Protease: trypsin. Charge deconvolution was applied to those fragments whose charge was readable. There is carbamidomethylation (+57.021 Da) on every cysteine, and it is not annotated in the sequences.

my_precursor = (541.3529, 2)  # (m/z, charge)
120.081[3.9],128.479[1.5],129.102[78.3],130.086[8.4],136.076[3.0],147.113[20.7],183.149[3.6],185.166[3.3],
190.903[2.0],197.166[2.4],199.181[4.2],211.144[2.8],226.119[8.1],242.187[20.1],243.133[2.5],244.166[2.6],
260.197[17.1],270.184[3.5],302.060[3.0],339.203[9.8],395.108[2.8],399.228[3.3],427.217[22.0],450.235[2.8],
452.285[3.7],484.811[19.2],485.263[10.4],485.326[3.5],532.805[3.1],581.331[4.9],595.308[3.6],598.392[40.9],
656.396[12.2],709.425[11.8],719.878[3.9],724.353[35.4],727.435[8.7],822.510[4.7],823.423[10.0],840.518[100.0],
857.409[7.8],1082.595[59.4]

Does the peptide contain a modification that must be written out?
No, there is none to report.

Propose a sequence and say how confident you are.
LKLEPQILK
Chance of being right: 0.99

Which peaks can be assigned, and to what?
y1: 147.113
y2: 260.197
y5: 598.392
y6: 727.435
y7: 840.518
y8^2: 484.811
b2: 242.187
b6: 709.425
b7: 822.510
y1-18: 129.102
y1-17: 130.086
int PQ: 226.119
int LE: 243.133
int PQI: 339.203
int PQIL: 452.285